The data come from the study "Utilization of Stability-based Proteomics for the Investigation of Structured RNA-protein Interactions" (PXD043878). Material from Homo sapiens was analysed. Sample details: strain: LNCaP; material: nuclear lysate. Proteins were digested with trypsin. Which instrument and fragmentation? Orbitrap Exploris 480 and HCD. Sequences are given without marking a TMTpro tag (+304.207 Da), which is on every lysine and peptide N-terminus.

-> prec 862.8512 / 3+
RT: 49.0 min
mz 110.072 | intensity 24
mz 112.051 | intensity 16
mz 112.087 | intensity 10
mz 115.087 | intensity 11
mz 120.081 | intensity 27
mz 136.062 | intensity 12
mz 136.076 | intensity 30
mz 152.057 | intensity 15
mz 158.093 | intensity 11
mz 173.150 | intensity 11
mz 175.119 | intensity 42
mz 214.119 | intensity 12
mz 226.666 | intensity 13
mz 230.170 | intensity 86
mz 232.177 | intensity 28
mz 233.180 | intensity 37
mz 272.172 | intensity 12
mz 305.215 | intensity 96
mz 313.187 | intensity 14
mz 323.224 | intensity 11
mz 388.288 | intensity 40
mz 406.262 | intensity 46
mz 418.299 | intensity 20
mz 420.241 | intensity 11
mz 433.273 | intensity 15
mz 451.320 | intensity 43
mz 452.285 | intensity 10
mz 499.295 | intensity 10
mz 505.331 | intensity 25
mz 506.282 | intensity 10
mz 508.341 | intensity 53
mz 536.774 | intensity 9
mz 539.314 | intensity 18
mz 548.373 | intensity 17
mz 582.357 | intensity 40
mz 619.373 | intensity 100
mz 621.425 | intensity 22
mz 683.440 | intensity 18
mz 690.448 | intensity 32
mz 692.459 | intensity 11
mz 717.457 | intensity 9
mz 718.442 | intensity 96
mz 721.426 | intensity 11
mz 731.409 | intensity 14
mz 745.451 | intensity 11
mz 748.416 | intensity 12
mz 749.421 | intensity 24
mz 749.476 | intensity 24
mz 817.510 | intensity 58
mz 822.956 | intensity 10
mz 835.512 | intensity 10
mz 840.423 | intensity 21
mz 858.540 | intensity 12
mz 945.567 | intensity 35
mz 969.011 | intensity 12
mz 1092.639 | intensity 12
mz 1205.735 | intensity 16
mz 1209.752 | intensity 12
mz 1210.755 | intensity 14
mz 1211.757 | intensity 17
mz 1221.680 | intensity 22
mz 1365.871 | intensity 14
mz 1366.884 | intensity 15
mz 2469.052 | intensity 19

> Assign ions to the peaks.
451.320 y1 +K; 508.341 y2 +G; 621.425 y3 +I; 692.459 y4 +A; 1365.871 y8; 683.440 y8²⁺; 406.262 b1 +T; 505.331 b2 +V; 619.373 b3 +N; 718.442 b4 +V; 817.510 b5 +V; 945.567 b6 +Q; 1092.639 b7 +F; 1221.680 b8 +E; 690.448 a4; 313.187 internal VNV; 745.451 internal PSKGA; 858.540 internal PSKGAI; 120.081 imm. F; 305.215 cleaved tag; 1366.884 y8 13C

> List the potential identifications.
TVNVVQFEPSKGAIGK
Match confidence: confident, 99%

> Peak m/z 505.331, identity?
At m/z 505.331: b2, corresponding to the first 2 residues (TV), charge 1+.

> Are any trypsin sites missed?
1, located after K11.